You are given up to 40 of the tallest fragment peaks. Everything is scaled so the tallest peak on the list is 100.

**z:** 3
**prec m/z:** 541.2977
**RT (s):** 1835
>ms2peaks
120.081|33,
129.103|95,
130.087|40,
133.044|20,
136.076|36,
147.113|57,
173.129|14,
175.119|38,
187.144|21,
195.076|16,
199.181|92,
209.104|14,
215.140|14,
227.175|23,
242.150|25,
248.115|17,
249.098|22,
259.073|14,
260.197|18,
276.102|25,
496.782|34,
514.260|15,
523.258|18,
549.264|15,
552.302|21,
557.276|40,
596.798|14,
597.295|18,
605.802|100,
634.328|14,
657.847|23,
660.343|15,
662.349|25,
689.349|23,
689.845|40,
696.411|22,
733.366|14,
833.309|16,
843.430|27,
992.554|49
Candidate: LLQM[Oxidation]QPAQHGEIIK
Conf.: 99%
Modifications: oxidation on M4
Formula: C71H120N20O21S
Mass error: +3.4 ppm
Intensity explained: 51%
Cleavages seen: 7 of 13
Neutral mass: 1620.871 Da
Annotation: [(129.103, "y1-H2O"), (130.087, "y1-NH3"), (147.113, "y1"), (187.144, "y3++"), (199.181, "a2"), (227.175, "b2"), (242.150, "LQ internal"), (260.197, "y2"), (276.102, "QM[Oxidation] internal"), (496.782, "y9++"), (552.302, "y10-NH3++"), (634.328, "y11++"), (689.349, "y12-H2O++"), (689.845, "y12-NH3++"), (696.411, "y6"), (992.554, "y9")]

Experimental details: Organisms in this study: Homo sapiens and Mus musculus. Sample details: strain: hiPSC-derived induced neurons; material: induced neurons; time: 3 weeks; extract: postsynaptic density fraction. The proteins underwent trypsin digestion. Run on Q Exactive, fragmented with HCD.